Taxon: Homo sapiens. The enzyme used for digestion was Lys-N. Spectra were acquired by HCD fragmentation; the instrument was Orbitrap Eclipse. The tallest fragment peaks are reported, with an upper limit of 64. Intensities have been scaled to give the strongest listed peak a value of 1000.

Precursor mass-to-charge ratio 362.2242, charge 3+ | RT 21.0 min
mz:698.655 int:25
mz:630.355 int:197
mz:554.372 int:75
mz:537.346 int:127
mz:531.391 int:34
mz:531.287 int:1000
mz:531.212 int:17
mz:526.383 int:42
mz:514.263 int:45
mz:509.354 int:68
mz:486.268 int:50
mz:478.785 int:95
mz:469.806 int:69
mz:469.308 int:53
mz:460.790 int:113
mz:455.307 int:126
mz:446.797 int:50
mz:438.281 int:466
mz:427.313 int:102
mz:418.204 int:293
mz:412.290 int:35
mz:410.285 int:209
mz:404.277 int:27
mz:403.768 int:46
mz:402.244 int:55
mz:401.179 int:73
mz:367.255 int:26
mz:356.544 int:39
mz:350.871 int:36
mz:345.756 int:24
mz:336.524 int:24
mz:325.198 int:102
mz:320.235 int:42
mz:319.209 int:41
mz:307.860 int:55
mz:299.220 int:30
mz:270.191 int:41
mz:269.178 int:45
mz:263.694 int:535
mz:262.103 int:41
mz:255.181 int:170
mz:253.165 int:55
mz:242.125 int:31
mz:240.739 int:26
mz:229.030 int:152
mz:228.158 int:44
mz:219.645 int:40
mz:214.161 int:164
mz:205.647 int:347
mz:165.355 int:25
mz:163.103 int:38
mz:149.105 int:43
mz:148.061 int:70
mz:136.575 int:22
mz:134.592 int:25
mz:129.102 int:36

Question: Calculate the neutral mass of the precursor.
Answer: Take the m/z, subtract 1.00728, multiply what remains by 3, and you get 1083.651 Da.

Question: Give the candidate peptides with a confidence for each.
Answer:
* KRGLVLRNE (prob. 99%)

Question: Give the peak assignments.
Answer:
b(2)-NH3²⁺: 134.592
y(1): 148.061
b(3)-NH3²⁺: 163.103
b(4)-NH3²⁺: 219.645
b(4)²⁺: 228.158
y(2): 262.103
b(5)-NH3²⁺: 269.178
int. LR: 270.191
b(3)-NH3: 325.198
p-NH3³⁺: 356.544
y(3)-NH3: 401.179
b(7)-NH3²⁺: 403.768
y(3): 418.204
a(4): 427.313
b(4)-NH3: 438.281
b(4): 455.307
b(8)-NH3²⁺: 460.790
b(8)²⁺: 469.308
y(8)²⁺: 478.785
y(4)-NH3: 514.263
a(5): 526.383
y(4): 531.287
b(5)-NH3: 537.346
b(5): 554.372
y(5): 630.355

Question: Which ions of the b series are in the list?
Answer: b4, b5 and b8.